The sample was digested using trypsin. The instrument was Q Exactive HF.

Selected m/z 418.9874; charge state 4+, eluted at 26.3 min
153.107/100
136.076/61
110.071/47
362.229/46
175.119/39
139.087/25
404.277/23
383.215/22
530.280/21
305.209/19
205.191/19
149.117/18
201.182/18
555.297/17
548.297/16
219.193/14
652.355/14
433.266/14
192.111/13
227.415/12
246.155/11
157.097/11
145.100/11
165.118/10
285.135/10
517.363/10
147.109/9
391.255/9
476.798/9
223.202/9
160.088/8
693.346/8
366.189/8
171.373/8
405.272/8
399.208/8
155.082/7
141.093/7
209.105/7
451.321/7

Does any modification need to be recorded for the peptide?
Yes. To be listed: an iTRAQ 8-plex tag on the N-terminus and an iTRAQ 8-plex tag on K4.

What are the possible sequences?
(+304.21)-GADK(+304.21)YFHAR
Est. probability: 99%

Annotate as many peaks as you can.
- 110.071: immonium H
- 136.076: immonium Y
- 175.119: y1
- 192.111: y3++
- 209.105: internal-HA
- 246.155: y2
- 285.135: internal-FH
- 362.229: b1
- 366.189: y3-NH3
- 383.215: y3
- 405.272: a2
- 433.266: b2
- 530.280: y4
- 548.297: b3
- 693.346: y5

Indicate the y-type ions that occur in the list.
y1, y2, y3, y4 and y5.

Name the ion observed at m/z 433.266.
The peak at m/z 433.266 belongs to b2, i.e. the first 2 residues (GA), charge 1+.